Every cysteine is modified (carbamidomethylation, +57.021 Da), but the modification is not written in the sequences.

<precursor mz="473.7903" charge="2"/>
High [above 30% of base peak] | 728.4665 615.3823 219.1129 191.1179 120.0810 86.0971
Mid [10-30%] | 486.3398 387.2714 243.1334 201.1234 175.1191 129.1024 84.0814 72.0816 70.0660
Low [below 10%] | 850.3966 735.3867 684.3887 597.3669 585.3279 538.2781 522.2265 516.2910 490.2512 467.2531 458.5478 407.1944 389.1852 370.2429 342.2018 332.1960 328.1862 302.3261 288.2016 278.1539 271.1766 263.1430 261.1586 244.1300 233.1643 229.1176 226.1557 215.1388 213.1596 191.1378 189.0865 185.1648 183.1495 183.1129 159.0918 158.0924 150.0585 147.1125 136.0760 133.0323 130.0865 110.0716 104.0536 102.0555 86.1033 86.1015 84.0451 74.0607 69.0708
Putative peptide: AFLEVVLR (prob. 99%)
PTMs: none
Molecular formula: C45H75N11O11
Theoretical neutral mass: 945.5648 Da
Explained intensity: 76%
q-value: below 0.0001
Protein: Histone H4 (QR46_4848, A0A132NMD7)
Neutral mass: 945.566 Da
Explained peaks:
72.08,Imm-V
84.05,Imm-E-H2O
86.10,Imm-L/I
102.06,Imm-E
120.08,Imm-F
158.09,y1-NH3
175.12,y1
185.16,int VL-CO
191.12,a2
201.12,int EV-CO
213.16,int VL
215.14,int LE-CO
219.11,b2
229.12,int EV
233.16,int FL-CO
243.13,int LE
261.16,int FL
271.18,y2-NH3
288.20,y2
328.19,int EVV
332.20,b3
342.20,int LEV
370.24,y3-NH3
387.27,y3
486.34,y4
597.37,y5-H2O
615.38,y5
728.47,y6

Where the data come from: organism=Giardia duodenalis assemblage B. Sample details: strain: WBC6; material: trophozoites; genotype: wild type (untransfected); medium: modified TYI-S-33. Proteolytic enzyme: trypsin. Mass spectrometer: Q Exactive HF. Fragmentation method: HCD.